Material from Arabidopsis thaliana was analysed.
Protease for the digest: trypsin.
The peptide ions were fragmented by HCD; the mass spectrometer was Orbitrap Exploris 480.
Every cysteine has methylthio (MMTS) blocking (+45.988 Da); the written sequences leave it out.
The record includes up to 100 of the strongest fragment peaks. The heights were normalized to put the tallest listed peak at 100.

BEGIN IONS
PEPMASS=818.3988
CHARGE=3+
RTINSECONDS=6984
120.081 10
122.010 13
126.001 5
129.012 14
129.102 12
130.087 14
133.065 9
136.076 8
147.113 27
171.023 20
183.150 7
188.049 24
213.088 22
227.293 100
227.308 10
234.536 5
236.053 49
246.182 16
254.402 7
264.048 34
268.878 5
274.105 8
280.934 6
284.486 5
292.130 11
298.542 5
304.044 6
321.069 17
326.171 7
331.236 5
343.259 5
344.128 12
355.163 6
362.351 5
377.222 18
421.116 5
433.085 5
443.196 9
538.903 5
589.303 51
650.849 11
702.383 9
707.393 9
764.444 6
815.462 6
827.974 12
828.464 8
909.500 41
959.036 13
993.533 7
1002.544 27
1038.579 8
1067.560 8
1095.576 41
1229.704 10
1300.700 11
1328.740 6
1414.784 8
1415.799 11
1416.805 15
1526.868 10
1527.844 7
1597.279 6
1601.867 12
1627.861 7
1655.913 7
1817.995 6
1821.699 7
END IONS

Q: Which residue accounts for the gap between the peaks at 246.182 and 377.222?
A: They sit 131.040 apart, and that matches methionine (M) (residue mass 131.040).

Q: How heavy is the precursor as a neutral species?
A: Evaluating 3 × (m/z − 1.00728) gives 2452.175 Da.

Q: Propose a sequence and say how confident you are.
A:
1) NCGESVYQLIVDRDILPDMVK (99%)

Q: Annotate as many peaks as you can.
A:
129.102  y1-H2O+
130.087  y1-NH3+
136.076  Imm-Y
147.113  y1+
213.088  int(PD)
236.053  a2+
246.182  y2+
264.048  b2+
274.105  int(GES)
292.130  int(YQ)
304.044  b3-NH3+
321.069  b3+
326.171  int(LPD)
344.128  int(PDM)
377.222  y3+
433.085  b4-NH3+
443.196  int(PDMV)
589.303  y5+
650.849  y11++
702.383  y6+
707.393  y12++
815.462  y7+
827.974  y14++
909.500  y15++
959.036  y16++
993.533  y17-H2O++
1002.544  y17++
1095.576  y19++
1300.700  y11+
1526.868  y13+
1817.995  y15+

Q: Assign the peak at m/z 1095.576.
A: The peak at m/z 1095.576 is the ion y19++, which here means the last 19 residues (GESVYQLIVDRDILPDMVK), charge 2+.

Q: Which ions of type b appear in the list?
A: b2 and b3.

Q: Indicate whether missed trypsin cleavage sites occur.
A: 1 skipped, after R13.

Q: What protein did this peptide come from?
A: TOM1-like protein 3 (TOL3, Q9LPL6), residues 71 to 91 (other genes whose proteins hold it: 1).